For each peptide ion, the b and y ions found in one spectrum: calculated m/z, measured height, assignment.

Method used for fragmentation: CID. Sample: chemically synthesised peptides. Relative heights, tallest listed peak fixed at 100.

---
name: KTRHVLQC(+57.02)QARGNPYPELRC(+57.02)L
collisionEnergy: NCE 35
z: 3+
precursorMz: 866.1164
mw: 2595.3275
x: [1573.790,1435.770,1378.748,1374.695,1234.624,1222.647,1218.594,1161.572,1153.108,1151.610,1106.049,1075.058,1047.529,1037.520,1023.552,1018.516,987.985,953.995,950.476,931.443,905.468,823.936,787.413,787.399,775.410,735.462,723.370,718.389,689.878,687.851,622.378,581.290,576.309,561.318,524.268,523.310,512.279,448.234,432.264,394.210,386.251,368.235,292.133,262.159]
rel: [1,1,1,1,1,1,8,3,1,1,46,4,15,9,1,100,8,3,2,5,22,16,18,18,13,9,2,6,9,2,2,2,1,43,1,1,1,9,1,1,4,1,2,1]
annotation: ["y13","b12","b11","y11","y20^2","b10","y10","y9","b19^2","b9","y18^2","b18^2","y8","y17^2","b8","b17^2","y16^2","b16^2","y7","y15^2","b15^2","b14^2","y6","y13^2","b13^2","b6","y12^2","b12^2","b11^2","y11^2","b5","y9^2","b9^2","y4","y8^2","b4","b8^2","y3","b7^2","y6^2","b3","b6^2","y2","b4^2"]

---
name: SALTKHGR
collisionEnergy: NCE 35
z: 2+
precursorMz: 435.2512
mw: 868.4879
x: [782.463,711.426,695.383,638.362,598.342,501.303,497.294,373.208,369.199,356.217,348.195,299.675,272.160,251.155,249.151,232.140,175.119,159.076]
rel: [2,15,7,3,57,10,45,30,100,78,4,22,21,8,9,18,81,11]
annotation: ["y7","y6","b7","b6","y5","b5","y4","b4","y3","y6^2","b7^2","y5^2","b3","b5^2","y4^2","y2","y1","b2"]

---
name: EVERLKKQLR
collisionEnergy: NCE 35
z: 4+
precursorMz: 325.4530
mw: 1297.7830
x: [627.346,562.843,544.357,535.843,514.262,506.301,471.322,442.272,416.262,393.271,390.587,378.224,375.564,358.161,357.565,337.870,336.729,314.550,295.184,288.203,272.682,262.517,252.485,229.118,224.822,208.634,175.119,144.605]
rel: [1,1,2,1,1,1,1,1,9,6,6,1,4,47,47,2,11,100,2,14,3,2,1,1,1,2,8,1]
annotation: ["b5","b9^2","y4","y8^2","b4","b8^2","y7^2","b7^2","y3","y6^2","y9^3","b6^2","b9^3","b3","y8^3","b8^3","y5^2","y7^3","b7^3","y2","y4^2","y6^3","b6^3","b2","y5^3","y3^2","y1","y2^2"]

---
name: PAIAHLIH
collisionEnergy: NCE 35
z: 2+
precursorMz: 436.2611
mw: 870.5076
x: [774.462,716.445,703.425,603.361,590.341,519.304,490.277,387.735,382.245,353.218,352.216,302.184,295.674,282.181,269.161,260.156,169.097,156.077]
rel: [22,100,83,40,83,67,19,48,21,31,45,5,6,33,24,5,59,80]
annotation: ["y7","b7","y6","b6","y5","y4","b5","y7^2","y3","b4","y6^2","b6^2","y5^2","b3","y2","y4^2","b2","y1"]

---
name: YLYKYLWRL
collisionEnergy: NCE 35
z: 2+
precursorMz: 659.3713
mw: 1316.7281
x: [1186.641,1154.672,1041.588,1030.540,878.525,844.460,750.430,731.376,593.824,587.366,577.840,568.313,521.298,474.282,440.218,439.766,375.719,366.192,294.187,288.203,284.660,277.155]
rel: [1,1,33,3,34,7,100,10,38,36,15,6,47,19,16,16,1,1,1,4,1,20]
annotation: ["b8","y8","y7","b7","y6","b6","y5","b5","b8^2","y4","y8^2","b4","y7^2","y3","b3","y6^2","y5^2","b5^2","y4^2","y2","b4^2","b2"]